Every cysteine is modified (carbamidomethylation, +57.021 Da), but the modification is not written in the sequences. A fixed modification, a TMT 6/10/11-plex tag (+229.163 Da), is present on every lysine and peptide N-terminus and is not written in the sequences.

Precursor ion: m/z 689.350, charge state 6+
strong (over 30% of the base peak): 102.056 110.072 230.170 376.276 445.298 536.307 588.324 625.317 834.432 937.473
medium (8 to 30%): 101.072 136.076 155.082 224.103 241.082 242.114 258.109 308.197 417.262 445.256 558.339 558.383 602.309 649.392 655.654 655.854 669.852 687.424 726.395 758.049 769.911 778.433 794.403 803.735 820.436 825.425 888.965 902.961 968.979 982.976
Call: ESEKENYLSEHCPPLHIPGSM(+15.99)SEVQELCK 0.90
Mods: oxidation on M21 | Calculated mass: 4130.0367 Da | Intensity explained: 75% | Bond coverage: 13 of 28 | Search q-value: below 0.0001 | Source protein: Troponin I, fast skeletal muscle (Tnni2, P13412) | Position in protein: 38-66 | Protein's organism: Mus musculus | Neutral mass: 4130.056 Da
Marked peaks: 110.072 (imm(H)), 536.307 (y2), 376.276 (y1), 230.170 (cleaved tag), 834.432 (b10++), 102.056 (imm(E)), 588.324 (b6++), 902.961 (b11++), 726.395 (b8++), 242.114 (int(PGS)), 101.072 (imm(Q)), 649.392 (y3), 669.852 (b7++), 445.256 (int(PPLH)), 982.976 (b12++), 769.911 (b9++), 803.735 (b16+++), 655.654 (b12+++), 778.433 (y4), 224.103 (int(PGS-H2O)), 558.339 (int(PPLHI)), 155.082 (int(PG)), 825.425 (b10-H2O++), 308.197 (int(PPL)), 602.309 (b11+++), 758.049 (b15+++), 136.076 (imm(Y)), 258.109 (int(QE))

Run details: This one is from Mus musculus. Sample details: material: skeletal muscle. Peptides were generated by digestion with trypsin. The mass spectrometer was Q Exactive HF.